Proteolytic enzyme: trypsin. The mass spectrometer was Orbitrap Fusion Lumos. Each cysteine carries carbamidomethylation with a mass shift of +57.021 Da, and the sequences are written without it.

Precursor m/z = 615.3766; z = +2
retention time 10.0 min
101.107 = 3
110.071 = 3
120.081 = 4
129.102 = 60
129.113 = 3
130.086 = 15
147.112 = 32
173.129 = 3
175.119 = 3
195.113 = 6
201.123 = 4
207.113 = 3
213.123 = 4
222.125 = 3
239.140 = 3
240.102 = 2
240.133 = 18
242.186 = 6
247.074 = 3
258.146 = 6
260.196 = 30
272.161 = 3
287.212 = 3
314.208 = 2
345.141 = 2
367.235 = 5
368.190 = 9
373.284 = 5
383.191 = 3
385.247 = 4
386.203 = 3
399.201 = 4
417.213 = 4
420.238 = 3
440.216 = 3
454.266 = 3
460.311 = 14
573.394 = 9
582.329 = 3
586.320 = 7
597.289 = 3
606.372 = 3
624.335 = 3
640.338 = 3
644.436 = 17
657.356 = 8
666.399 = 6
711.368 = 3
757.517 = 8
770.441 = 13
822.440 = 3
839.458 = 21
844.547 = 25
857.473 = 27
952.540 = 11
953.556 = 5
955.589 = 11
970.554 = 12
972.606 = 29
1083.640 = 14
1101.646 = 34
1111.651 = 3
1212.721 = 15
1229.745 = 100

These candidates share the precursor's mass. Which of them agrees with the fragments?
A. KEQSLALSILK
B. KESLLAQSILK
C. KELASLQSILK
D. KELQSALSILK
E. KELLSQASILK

The peptide is KEQSLALSILK (A). b and y ion matches: 18 for A, 11 for B, 11 for C, 15 for D and 11 for E.

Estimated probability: 99%
Annotation:
a1: 101.11
y1-H2O: 129.10
y1-NH3: 130.09
y1: 147.11
internal-SL-CO: 173.13
internal-SL: 201.12
b2-H2O: 240.13
y2-H2O: 242.19
b2: 258.15
y2: 260.20
internal-SLA: 272.16
y6-NH3^2: 314.21
internal-EQS: 345.14
b3-H2O: 368.19
y3: 373.28
internal-SLAL: 385.25
b3: 386.20
b8-H2O^2: 420.24
y4: 460.31
y5: 573.39
b5: 586.32
precursor-H2O^2: 606.37
y6: 644.44
b6: 657.36
y7: 757.52
b7: 770.44
b8-H2O: 839.46
y8: 844.55
b8: 857.47
b9-H2O: 952.54
y9-NH3: 955.59
b9: 970.55
y9: 972.61
b10: 1083.64
y10: 1101.65
precursor: 1229.75